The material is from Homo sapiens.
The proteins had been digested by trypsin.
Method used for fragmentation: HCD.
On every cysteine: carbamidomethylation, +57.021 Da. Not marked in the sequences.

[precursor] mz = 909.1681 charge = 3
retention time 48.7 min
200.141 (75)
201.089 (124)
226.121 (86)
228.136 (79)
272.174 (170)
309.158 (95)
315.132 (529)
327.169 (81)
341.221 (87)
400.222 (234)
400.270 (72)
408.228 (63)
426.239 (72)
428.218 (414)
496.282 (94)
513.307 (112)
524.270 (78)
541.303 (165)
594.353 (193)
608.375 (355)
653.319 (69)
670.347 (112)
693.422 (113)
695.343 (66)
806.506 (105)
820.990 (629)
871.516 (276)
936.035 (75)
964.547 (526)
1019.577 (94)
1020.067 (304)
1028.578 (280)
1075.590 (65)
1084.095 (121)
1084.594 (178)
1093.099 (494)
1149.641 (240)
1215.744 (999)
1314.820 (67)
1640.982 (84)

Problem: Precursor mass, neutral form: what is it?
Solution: 2724.482 Da. Working: subtract the proton mass 1.00728 from the m/z, then multiply by 3.

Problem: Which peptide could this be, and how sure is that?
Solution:
#1 AENLLEQGETPQTVPAQILVGHKPR (0.99)

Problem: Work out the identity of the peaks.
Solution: 200.141 = internal-NL-CO, 201.089 = b2, 226.121 = internal-PQ, 228.136 = internal-NL, 272.174 = y2, 309.158 = internal-TPQ-H2O, 315.132 = b3, 327.169 = internal-TPQ, 341.221 = internal-NLL, 400.222 = a4, 400.270 = y3, 426.239 = internal-PQTV, 428.218 = b4, 513.307 = a5, 541.303 = b5, 594.353 = y5, 608.375 = y11 2+, 653.319 = b6-NH3, 670.347 = b6, 693.422 = y6, 806.506 = y7, 820.990 = y15 2+, 871.516 = y16 2+, 936.035 = y17 2+, 964.547 = y18 2+, 1019.577 = y19-H2O 2+, 1020.067 = y19-NH3 2+, 1028.578 = y19 2+, 1084.095 = y20-H2O 2+, 1084.594 = y20-NH3 2+, 1093.099 = y20 2+, 1149.641 = y21 2+, 1215.744 = y11, 1314.820 = y12, 1640.982 = y15